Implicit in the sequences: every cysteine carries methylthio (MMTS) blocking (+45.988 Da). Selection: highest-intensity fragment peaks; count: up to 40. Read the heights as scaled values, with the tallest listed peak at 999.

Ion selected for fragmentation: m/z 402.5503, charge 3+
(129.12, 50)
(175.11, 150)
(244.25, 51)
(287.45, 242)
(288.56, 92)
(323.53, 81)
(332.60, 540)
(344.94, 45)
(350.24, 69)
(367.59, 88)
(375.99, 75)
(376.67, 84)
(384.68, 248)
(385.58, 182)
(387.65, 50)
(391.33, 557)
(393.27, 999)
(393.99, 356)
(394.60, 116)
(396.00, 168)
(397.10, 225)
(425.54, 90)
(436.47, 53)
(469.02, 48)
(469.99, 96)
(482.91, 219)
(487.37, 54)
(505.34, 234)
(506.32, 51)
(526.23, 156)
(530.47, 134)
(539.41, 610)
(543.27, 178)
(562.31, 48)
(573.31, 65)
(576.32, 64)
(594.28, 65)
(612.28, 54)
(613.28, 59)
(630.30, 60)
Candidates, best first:
#1 KLDADSAETKK [high]
Calculated monoisotopic mass: 1204.6299 Da
Precursor mass error: -0.7 ppm
Explained intensity: 35%
Cleavages seen: 6 of 10
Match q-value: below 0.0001
Source protein: Elongation factor 1-gamma (BEMITA_LOCUS7125, A0A9P0ABE7)
Precursor neutral mass: 1204.629 Da
Order taken from the database: A4-D5, E8-K11
Peaks accounted for: 505.34 [y4], 576.32 [y5], 332.60 [y6^2+], 425.54 [y8^2+], 482.91 [y9^2+], 539.41 [y10^2+], 543.27 [b5], 630.30 [b6], 129.12 [y1-H2O], 487.37 [y4-H2O], 612.28 [b6-H2O], 613.28 [b6-NH3], 530.47 [b10^2+ or y10-H2O^2+], 506.32 [y4 13C]

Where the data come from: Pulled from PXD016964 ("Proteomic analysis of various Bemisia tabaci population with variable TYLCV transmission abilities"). Derived from Bemisia tabaci. Sample details: material: whole adult insects; medium: cotton seedlings. Proteolysis: trypsin. Acquisition was done on LTQ Orbitrap Velos. Fragment tolerance: 0.5 m/z.